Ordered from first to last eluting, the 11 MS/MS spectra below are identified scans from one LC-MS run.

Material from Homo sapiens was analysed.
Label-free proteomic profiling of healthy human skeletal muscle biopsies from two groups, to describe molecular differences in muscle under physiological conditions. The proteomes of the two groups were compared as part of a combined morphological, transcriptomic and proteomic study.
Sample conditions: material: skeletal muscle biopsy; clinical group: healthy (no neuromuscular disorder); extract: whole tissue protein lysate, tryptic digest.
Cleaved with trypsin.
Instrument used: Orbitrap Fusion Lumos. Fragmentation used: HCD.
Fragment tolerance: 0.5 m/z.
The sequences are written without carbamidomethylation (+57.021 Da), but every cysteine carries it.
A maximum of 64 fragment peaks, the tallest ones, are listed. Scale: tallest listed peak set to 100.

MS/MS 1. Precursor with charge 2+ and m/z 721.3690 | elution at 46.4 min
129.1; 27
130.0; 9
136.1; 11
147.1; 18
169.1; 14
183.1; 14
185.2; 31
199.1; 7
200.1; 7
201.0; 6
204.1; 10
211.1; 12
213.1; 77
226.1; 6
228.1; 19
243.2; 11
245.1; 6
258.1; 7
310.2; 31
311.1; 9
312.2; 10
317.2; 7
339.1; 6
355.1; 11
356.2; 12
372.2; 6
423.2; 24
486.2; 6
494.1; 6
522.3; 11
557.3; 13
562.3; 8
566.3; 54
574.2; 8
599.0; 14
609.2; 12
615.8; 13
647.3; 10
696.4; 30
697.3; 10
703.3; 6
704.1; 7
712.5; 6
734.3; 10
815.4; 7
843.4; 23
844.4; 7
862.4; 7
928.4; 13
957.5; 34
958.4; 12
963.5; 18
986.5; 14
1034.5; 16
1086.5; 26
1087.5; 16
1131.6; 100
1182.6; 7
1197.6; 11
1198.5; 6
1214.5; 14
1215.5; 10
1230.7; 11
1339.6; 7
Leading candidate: LNQENFSSVLYK, probability 0.99
PTMs: none | Calculated monoisotopic mass: 1440.7249 Da | Share of listed intensity explained: 42% | Taxon: Homo sapiens
Labelled peaks: y8 at 957.5 | y2 at 310.2 | y6 at 696.4 | y1-H2O at 129.1 | y9 at 1086.5 | y3 at 423.2 | y7 at 843.4 | b2 at 228.1 | y1 at 147.1 | y9 M+1 at 1087.5 | y10 at 1214.5 | y10-H2O 2+ at 599.0 | b2-NH3 at 211.1 | y8 M+1 at 958.4 | y5 at 609.2 | b3 at 356.2 | y10-NH3 at 1197.6 | Y immonium at 136.1 | y4 at 522.3 | y6 M+1 at 697.3 | y10 M+1 at 1215.5 | y7 M+1 at 844.4 | b7-H2O at 815.4 | a2 at 200.1 | b3-NH3 at 339.1 | precursor-H2O 2+ at 712.5 | y10-NH3 M+1 at 1198.5

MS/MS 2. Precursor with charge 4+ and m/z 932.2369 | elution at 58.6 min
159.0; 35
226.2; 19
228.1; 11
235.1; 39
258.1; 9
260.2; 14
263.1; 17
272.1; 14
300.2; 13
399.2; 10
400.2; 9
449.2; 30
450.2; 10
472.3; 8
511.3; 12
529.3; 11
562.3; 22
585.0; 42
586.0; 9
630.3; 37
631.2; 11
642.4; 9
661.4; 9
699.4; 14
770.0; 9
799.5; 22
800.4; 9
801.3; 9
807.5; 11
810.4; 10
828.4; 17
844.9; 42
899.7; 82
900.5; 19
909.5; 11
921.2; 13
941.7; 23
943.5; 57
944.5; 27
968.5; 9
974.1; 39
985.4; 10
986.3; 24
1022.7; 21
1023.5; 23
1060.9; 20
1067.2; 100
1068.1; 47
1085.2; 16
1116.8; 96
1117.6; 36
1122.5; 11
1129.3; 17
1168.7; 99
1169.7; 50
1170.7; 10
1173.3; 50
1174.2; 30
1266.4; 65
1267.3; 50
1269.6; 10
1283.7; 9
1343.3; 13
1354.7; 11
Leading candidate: GTSSTLLFPHSTQLSGSNLPSSTAADPKPGLTSEVLK, probability 0.90
PTMs: none | Calculated monoisotopic mass: 3724.9159 Da | Share of listed intensity explained: 38% | Taxon: Homo sapiens
Labelled peaks: y11 at 1168.7 | y18 2+ at 899.7 | y9 at 943.5 | y11 M+1 at 1169.7 | y11 2+ at 585.0 | y29 3+ at 974.1 | b2 at 159.0 | y9 M+1 at 944.5 | y28 3+ at 941.7 | b10-H2O at 1023.5 | y31 3+ at 1060.9 | y8-H2O at 828.4 | y22 2+ at 1085.2 | y2 at 260.2 | y27 2+ at 1343.3 | b8 at 807.5 | b6-H2O at 529.3 | b3-H2O at 228.1 | y13 at 1354.7 | y12 at 1283.7 | b7-H2O or y12 2+ at 642.4 | y9 2+ at 472.3

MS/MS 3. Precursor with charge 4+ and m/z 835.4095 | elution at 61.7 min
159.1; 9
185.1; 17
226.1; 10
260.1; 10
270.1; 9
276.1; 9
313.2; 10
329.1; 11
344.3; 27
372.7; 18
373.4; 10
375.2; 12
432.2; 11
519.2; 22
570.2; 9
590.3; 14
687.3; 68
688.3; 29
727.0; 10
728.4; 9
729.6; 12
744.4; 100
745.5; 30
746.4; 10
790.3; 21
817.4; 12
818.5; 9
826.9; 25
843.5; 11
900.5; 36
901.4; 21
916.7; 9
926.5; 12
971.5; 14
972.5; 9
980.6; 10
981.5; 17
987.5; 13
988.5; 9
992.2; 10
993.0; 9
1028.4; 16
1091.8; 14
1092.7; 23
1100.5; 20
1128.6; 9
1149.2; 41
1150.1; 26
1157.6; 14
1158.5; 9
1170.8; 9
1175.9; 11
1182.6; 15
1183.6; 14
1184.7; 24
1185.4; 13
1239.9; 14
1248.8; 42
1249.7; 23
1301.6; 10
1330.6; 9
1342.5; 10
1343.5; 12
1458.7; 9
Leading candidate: FKVTGLTEGNEYEFHVMAENAAGVGPASGISR, probability 0.90
PTMs: none | Calculated monoisotopic mass: 3337.6037 Da | Share of listed intensity explained: 53% | Taxon: Homo sapiens
Labelled peaks: y8 at 744.4 | y7 at 687.3 | b23 2+ at 1248.8 | b20 2+ at 1149.2 | y10 at 900.5 | y8 M+1 at 745.5 | y7 M+1 at 688.3 | y7 2+ at 344.3 | b21 2+ at 1184.7 | y5 at 519.2 | y10 M+1 at 901.4 | b21 3+ at 790.3 | y8 2+ at 372.7 | y6 at 590.3 | y11 at 971.5 | y3 or b3 at 375.2 | b16 2+ at 926.5 | y9 at 843.5 | y4 at 432.2 | y5 2+ at 260.1 | b17 2+ at 992.2 | y11 M+1 at 972.5 | b2 at 276.1

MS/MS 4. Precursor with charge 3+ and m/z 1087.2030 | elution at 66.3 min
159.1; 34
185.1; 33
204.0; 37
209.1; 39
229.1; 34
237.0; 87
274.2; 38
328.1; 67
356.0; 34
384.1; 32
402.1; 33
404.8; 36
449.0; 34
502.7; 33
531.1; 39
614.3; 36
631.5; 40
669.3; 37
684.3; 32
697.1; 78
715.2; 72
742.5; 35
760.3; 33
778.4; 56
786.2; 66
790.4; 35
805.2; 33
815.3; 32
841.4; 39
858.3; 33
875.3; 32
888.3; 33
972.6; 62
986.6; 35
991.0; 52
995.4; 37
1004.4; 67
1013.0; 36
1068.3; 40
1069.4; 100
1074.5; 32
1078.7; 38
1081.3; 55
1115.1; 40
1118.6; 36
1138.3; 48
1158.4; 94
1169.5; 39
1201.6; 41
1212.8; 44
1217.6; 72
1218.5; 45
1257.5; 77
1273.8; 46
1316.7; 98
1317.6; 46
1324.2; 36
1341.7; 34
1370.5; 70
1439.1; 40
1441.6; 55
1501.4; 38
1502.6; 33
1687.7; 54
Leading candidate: [Acetyl]-GHFTEEDKATITSLWGKVNVEDAGGETLGR, probability 0.99
PTMs: acetylation on the N-terminus | Calculated monoisotopic mass: 3258.5793 Da | Share of listed intensity explained: 34%
Labelled peaks: y13 at 1316.7 | b10 at 1158.4 | b2 at 237.0 | y12 at 1217.6 | y10 at 1004.4 | b17 2+ or b27 3+ at 972.6 | b13-H2O at 1441.6 | precursor-H2O 3+ at 1081.3 | y16 at 1687.7 | y13 M+1 at 1317.6 | y12 M+1 at 1218.5 | y23 2+ at 1201.6 | y27 2+ at 1439.1 | y19 2+ at 995.4 | a3 at 356.0 | W immonium at 159.1 | y8 at 760.3 | y9 at 875.3 | b3 at 384.1

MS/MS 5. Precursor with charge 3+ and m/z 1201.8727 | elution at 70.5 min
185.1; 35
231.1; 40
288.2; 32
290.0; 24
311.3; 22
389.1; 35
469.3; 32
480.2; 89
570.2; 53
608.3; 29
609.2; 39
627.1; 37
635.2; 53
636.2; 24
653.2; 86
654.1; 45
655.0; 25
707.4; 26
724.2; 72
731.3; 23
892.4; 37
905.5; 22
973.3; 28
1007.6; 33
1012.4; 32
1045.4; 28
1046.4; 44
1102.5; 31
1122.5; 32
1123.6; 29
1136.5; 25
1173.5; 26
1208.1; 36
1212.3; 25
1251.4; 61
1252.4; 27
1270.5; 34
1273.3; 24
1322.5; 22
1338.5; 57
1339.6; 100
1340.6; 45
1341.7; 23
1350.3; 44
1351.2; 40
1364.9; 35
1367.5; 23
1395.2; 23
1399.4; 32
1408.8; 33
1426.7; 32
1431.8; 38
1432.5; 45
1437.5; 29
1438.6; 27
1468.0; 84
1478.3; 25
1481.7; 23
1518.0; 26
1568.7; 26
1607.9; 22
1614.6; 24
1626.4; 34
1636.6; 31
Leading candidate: [Gln->pyro-Glu]-QLEDTTAYCGERVELECEVSEDDANVKWFK, probability 0.90
PTMs: cyclisation to pyroglutamate on the N-terminus | Calculated monoisotopic mass: 3602.5817 Da | Share of listed intensity explained: 37% | Taxon: Homo sapiens
Labelled peaks: y3 at 480.2 | b6-H2O at 653.2 | b7-H2O at 724.2 | b11 at 1251.4 | y11 at 1338.5 | b5 at 570.2 | b6-H2O M+1 at 654.1 | y22 2+ at 1350.3 | y23 2+ at 1431.8 | y7 at 892.4 | y21 2+ at 1270.5 | y8 at 1007.6 | y25 3+ at 1012.4 | y9 at 1122.5 | y12 at 1437.5 | y4 at 608.3 | y12 M+1 at 1438.6 | b11 M+1 at 1252.4 | y5 at 707.4 | y25 2+ at 1518.0

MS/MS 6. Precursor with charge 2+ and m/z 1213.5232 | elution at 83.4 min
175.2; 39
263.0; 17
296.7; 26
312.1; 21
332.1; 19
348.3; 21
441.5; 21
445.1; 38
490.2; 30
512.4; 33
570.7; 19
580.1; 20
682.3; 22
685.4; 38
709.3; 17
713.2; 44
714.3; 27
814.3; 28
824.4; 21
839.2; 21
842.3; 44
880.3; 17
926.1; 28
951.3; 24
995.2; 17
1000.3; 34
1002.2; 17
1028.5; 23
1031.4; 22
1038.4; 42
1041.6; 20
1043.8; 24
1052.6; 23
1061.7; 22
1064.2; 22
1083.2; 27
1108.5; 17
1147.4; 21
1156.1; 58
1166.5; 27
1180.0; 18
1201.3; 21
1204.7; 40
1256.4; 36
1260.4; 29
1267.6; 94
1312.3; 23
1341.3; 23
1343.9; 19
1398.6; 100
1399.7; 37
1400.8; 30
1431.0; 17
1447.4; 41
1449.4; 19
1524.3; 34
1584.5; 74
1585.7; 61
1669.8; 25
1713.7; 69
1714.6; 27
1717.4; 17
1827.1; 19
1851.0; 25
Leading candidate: DLSEMHEWMTQAEEEYLER, probability 0.99
PTMs: none | Calculated monoisotopic mass: 2425.0202 Da | Share of listed intensity explained: 54% | Taxon: Homo sapiens
Labelled peaks: y11 at 1398.6 | y10 at 1267.6 | y12 at 1584.5 | y13 at 1713.7 | y12 M+1 at 1585.7 | y18 2+ at 1156.1 | b6 at 713.2 | b7 at 842.3 | y8 at 1038.4 | precursor-H2O 2+ at 1204.7 | y1 at 175.2 | b4 at 445.1 | a6 at 685.4 | y11 M+1 at 1399.7 | b10 at 1260.4 | a7 at 814.3 | y14 2+ at 926.1 | y13 M+1 at 1714.6 | b6 M+1 at 714.3 | y9 at 1166.5 | b8 at 1028.5 | b7-H2O at 824.4 | y4 or b9 2+ at 580.1 | y5 at 709.3 | b14 at 1717.4

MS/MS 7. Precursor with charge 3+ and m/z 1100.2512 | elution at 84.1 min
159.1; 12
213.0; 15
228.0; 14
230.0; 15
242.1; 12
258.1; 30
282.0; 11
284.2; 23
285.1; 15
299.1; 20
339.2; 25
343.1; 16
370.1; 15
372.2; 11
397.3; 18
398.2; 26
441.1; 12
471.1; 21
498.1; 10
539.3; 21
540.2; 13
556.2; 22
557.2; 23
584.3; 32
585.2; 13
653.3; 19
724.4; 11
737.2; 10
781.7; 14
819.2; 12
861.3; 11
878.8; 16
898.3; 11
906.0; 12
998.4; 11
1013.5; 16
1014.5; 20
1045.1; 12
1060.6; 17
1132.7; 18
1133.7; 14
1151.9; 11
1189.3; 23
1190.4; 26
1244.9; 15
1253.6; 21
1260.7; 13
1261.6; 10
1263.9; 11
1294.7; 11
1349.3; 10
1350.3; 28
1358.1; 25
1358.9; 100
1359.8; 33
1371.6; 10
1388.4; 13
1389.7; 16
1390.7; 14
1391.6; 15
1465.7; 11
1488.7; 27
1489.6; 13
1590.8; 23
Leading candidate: WALGGVPLQANEMNDITVEQGTLHLLTLHK, probability 0.90
PTMs: none | Calculated monoisotopic mass: 3297.7180 Da | Share of listed intensity explained: 32% | Taxon: Homo sapiens
Labelled peaks: b6 at 584.3 | b2 at 258.1 | y13 at 1488.7 | y24 2+ at 1358.1 | y21 2+ at 1189.3 | y2 at 284.2 | y22 2+ at 1253.6 | y3 at 397.3 | y10 at 1132.7 | y12 at 1389.7 | a3 at 343.1 | y12 M+1 at 1390.7 | y10 M+1 at 1133.7 | y13 M+1 at 1489.6 | y11 at 1260.7 | b6 M+1 at 585.2 | W immonium at 159.1 | b17 2+ or y24 3+ at 906.0 | y6 at 724.4 | y11 M+1 at 1261.6 | y24-H2O 2+ at 1349.3

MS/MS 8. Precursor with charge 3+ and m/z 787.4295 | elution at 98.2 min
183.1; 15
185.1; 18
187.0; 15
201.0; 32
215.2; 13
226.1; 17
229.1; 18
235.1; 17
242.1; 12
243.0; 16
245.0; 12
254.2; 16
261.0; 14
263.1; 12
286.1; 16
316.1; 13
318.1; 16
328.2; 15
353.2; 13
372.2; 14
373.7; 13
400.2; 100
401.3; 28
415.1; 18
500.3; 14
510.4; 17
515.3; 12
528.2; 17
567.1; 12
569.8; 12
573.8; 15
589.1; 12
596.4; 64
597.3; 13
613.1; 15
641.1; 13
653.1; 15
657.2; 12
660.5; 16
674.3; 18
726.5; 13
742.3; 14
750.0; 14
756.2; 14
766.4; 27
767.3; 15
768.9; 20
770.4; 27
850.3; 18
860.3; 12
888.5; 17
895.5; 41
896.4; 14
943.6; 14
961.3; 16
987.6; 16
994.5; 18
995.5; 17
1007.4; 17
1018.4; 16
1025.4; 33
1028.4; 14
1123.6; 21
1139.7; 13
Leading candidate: VYENTTLGFIVEVEGLPVPGVK, probability 0.90
PTMs: none | Calculated monoisotopic mass: 2359.2675 Da | Share of listed intensity explained: 44% | Taxon: Homo sapiens
Labelled peaks: y4 at 400.2 | y6 at 596.4 | y9 at 895.5 | b9 at 1025.4 | y4 2+ at 201.0 | y4 M+1 at 401.3 | y15 2+ at 770.4 | y8 at 766.4 | y11 at 1123.6 | y2-NH3 at 229.1 | y10 at 994.5 | b9-H2O at 1007.4 | a2 at 235.1 | y3-NH3 at 286.1 | y8 M+1 at 767.3 | y9 M+1 at 896.4 | y6 M+1 at 597.3 | b8-H2O at 860.3 | b2 at 263.1

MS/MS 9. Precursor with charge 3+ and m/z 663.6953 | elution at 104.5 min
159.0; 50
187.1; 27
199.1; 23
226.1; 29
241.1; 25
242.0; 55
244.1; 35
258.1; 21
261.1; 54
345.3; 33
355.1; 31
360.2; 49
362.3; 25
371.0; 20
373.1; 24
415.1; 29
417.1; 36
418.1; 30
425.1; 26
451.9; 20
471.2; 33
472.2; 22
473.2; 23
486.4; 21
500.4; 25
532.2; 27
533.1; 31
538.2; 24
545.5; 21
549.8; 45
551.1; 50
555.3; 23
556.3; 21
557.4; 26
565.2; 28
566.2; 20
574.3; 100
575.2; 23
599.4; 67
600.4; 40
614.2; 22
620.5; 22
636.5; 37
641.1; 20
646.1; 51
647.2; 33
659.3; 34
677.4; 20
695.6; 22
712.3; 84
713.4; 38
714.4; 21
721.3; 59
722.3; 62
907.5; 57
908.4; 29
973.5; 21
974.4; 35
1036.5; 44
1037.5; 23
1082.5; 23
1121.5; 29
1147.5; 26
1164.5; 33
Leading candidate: LQEEVLIQEWFTLVNK, probability 0.99
PTMs: none | Calculated monoisotopic mass: 1988.0619 Da | Share of listed intensity explained: 37% | Taxon: Homo sapiens
Labelled peaks: y5 at 574.3 | b6 at 712.3 | y6 at 721.3 | y7 at 907.5 | b2 at 242.0 | y2 at 261.1 | W immonium at 159.0 | y3 at 360.2 | y8 at 1036.5 | b6 M+1 at 713.4 | y9 at 1164.5 | y7 M+1 at 908.4 | y9-NH3 at 1147.5 | y8 M+1 at 1037.5 | y5 M+1 at 575.2 | b9 at 1082.5 | y4 at 473.2 | b3 at 371.0

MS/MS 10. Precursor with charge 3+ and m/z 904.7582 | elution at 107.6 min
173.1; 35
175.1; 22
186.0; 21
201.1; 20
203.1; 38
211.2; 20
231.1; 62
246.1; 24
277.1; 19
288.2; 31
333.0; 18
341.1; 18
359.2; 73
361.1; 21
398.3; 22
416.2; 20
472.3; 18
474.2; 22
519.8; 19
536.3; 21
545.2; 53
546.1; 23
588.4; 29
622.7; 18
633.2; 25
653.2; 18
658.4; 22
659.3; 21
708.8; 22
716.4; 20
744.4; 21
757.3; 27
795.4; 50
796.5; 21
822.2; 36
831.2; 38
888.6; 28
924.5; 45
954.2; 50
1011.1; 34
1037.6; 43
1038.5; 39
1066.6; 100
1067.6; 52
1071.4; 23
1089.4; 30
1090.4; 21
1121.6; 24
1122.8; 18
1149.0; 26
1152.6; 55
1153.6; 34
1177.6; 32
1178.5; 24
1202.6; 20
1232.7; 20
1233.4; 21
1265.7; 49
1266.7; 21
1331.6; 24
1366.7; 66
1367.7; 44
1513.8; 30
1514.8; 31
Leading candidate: TEQGFENMDFFTLDLEHIADALR, probability 0.99
PTMs: none | Calculated monoisotopic mass: 2711.2537 Da | Share of listed intensity explained: 59% | Taxon: Homo sapiens
Labelled peaks: y3 at 359.2 | y12 at 1366.7 | b2 at 231.1 | y10 at 1152.6 | y5 at 545.2 | y16 2+ at 954.2 | y7 at 795.4 | y11 at 1265.7 | y8 at 924.5 | y12 M+1 at 1367.7 | y9 at 1037.6 | a2 at 203.1 | y14 2+ at 831.2 | y17 2+ at 1011.1 | y10 M+1 at 1153.6 | b20 2+ or y20 2+ at 1177.6 | y13 M+1 at 1514.8 | y2 at 288.2 | y13 at 1513.8 | y15 2+ at 888.6 | y13 2+ at 757.3 | y19 2+ at 1149.0 | y11 2+ at 633.2 | y5 M+1 at 546.1 | y7 2+ at 398.3 | y1 at 175.1 | y4 at 474.2 | y6 at 658.4 | y11 M+1 at 1266.7 | y7 M+1 at 796.5 | b4 at 416.2 | y21-H2O 2+ at 1232.7 | b3-H2O at 341.1

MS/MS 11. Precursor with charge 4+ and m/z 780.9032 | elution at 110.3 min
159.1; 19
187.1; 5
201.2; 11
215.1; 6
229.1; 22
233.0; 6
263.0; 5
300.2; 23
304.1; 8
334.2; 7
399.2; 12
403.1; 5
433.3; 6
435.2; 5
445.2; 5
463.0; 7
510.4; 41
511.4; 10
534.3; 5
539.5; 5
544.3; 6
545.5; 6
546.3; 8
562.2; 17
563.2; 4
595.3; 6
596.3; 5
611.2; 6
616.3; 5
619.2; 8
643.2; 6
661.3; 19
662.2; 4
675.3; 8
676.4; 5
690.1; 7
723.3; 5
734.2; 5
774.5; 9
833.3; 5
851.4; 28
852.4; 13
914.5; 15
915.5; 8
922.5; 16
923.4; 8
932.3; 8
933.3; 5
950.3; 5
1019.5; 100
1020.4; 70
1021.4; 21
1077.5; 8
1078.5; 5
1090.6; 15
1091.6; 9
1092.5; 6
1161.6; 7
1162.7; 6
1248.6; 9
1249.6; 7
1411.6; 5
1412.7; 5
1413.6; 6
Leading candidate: VEAVYVLGTYLWTDVYSAAPAGAQTFSLK, probability 0.99
PTMs: none | Calculated monoisotopic mass: 3119.5856 Da | Share of listed intensity explained: 72% | Taxon: Homo sapiens
Labelled peaks: y10 at 1019.5 | y10 M+1 at 1020.4 | y10 2+ at 510.4 | y8 at 851.4 | b3 at 300.2 | b2 at 229.1 | W immonium at 159.1 | b6 at 661.3 | b5 at 562.2 | y9 at 922.5 | b9-H2O at 914.5 | y11 at 1090.6 | y8 M+1 at 852.4 | b4 at 399.2 | a2 at 201.2 | y13 at 1248.6 | b7 at 774.5 | y11 M+1 at 1091.6 | b10-H2O at 1077.5 | y9 M+1 at 923.4 | b9-H2O M+1 at 915.5 | y13 M+1 at 1249.6 | y12 at 1161.6 | y5 at 595.3 | y12 M+1 at 1162.7 | y8-H2O at 833.3 | y14 at 1411.6 | y14 M+1 at 1412.7 | y6 at 723.3 | a5 at 534.3 | b10-H2O M+1 at 1078.5 | b6 M+1 at 662.2 | b5 M+1 at 563.2